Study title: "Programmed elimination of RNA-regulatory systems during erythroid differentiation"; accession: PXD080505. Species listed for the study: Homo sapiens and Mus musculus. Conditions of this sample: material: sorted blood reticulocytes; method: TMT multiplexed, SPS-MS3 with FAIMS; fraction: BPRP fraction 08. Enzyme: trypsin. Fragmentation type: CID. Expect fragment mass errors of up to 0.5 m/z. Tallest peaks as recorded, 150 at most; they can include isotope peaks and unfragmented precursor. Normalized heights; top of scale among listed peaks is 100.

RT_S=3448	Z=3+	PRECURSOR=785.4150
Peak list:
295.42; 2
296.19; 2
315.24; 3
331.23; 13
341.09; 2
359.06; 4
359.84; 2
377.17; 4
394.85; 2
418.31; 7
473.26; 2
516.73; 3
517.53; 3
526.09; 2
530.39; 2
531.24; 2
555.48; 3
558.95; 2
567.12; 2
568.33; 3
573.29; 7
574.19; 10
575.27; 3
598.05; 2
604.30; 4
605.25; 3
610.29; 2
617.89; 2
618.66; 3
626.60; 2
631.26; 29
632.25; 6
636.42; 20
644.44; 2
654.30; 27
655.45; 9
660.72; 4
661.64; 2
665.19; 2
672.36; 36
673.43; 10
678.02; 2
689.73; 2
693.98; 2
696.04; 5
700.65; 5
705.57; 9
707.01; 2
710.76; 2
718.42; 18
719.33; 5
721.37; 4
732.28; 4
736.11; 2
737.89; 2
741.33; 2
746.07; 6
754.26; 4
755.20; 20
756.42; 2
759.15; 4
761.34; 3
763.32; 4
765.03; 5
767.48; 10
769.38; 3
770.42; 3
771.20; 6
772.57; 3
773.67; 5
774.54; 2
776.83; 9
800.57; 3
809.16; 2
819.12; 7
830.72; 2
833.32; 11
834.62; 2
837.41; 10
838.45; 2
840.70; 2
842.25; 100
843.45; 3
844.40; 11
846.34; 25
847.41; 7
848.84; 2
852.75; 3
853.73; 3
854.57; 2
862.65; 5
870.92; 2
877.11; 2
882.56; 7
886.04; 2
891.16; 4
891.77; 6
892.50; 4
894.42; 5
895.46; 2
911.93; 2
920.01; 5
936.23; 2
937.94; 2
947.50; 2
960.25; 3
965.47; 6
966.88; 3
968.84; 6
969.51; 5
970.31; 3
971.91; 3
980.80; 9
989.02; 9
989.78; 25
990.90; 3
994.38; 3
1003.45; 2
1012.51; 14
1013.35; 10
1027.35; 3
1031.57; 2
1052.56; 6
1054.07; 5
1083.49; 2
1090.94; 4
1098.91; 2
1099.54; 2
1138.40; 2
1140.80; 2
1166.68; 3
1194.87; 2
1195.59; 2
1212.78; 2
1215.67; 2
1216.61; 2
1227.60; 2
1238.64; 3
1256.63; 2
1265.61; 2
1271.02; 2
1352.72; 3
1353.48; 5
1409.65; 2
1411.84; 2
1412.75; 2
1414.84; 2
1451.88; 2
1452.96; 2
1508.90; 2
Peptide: SSTTPVVPAEGLVNGVGASGGVSGVR
Reliability: near certain, 99%
Modifications: none
Theoretical neutral mass: 2353.2238 Da
Error: -0.2 ppm
Intensity explained: 51%
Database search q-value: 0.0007
Precursor neutral mass: 2353.223 Da
Residues the ladder does not order: S1-T4, P5-V6, A9-E10, G11-V13, G17-A18, G21-V22, G24-R26
Peak annotations: 331.23 y3; 377.17 b4; 418.31 y4; 573.29 b6; 574.19 y6; 575.27 y6 M+1; 631.26 y7; 632.25 y7 M+1; 654.30 b7-H2O; 655.45 b7-H2O M+1; 672.36 b7; 673.43 b7 M+1; 705.57 b15++; 718.42 y8; 719.33 y8 M+1; 755.20 b16++; 769.38 b8; 833.32 y19-H2O++ or y19-NH3++; 842.25 y19++; 846.34 y10; 847.41 y10 M+1; 969.51 b10; 970.31 b10 M+1; 980.80 y22-H2O++ or y22-NH3++; 989.78 y22++; 1012.51 b23++; 1238.64 b13; 1352.72 b14; 1409.65 b15; 1508.90 b16